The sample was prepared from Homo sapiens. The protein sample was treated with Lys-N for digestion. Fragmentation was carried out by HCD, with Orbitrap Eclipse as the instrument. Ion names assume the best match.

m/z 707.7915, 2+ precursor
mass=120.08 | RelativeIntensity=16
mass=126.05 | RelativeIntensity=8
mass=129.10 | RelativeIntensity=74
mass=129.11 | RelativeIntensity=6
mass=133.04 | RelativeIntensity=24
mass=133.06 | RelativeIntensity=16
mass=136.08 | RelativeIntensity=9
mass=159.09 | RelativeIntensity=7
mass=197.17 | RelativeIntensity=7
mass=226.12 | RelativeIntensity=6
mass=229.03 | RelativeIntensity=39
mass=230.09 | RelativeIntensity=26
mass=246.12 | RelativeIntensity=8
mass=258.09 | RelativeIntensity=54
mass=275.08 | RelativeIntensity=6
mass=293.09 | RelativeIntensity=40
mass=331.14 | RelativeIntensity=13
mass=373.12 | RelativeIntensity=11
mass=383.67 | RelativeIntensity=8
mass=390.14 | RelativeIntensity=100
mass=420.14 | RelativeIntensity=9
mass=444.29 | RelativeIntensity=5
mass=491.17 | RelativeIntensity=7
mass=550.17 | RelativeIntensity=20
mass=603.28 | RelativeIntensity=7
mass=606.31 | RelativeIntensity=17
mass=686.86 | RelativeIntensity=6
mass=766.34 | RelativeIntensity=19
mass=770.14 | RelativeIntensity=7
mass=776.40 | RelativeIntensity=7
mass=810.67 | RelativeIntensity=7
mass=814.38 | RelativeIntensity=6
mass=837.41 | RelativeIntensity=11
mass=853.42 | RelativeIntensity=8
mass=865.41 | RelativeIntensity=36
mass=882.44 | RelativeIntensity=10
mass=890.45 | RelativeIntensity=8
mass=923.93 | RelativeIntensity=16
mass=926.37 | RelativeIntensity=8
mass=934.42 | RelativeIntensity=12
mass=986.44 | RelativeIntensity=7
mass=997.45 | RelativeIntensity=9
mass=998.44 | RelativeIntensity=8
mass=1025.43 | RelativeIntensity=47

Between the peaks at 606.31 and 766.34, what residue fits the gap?
The distance between the peaks is 160.03, which fits the residue mass of cysteine (C) with carbamidomethylation, 160.03.

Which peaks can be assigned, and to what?
y1 +N at 133.06 | y2 +C(cam) at 293.09 | y3 +P at 390.14 | y4 +C(cam) at 550.17 | b5 at 606.31 | b6 +C(cam) at 766.34 | b6^2+ at 383.67 | b7 +V at 865.41 | b8 +C(cam) at 1025.43 | y2-H2O at 275.08 | y3-NH3 at 373.12 | a7 at 837.41 | C(cam)P-CO internal at 230.09 | C(cam)P internal at 258.09 | C(cam)GL internal at 331.14 | C(cam)VC(cam) internal at 420.14 | Imm-F at 120.08 | Imm-C(cam) at 133.04

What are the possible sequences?
KFC(cam)GLC(cam)VC(cam)PC(cam)N
Estimated probability: 0.99

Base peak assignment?
m/z 390.14 corresponds to y3, i.e. the last 3 residues (PCN), charge 1+.

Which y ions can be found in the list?
y1, y2, y3 and y4.

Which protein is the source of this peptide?
Synaptosomal-associated protein 25 (SNAP25, P60880), residues 83 to 93.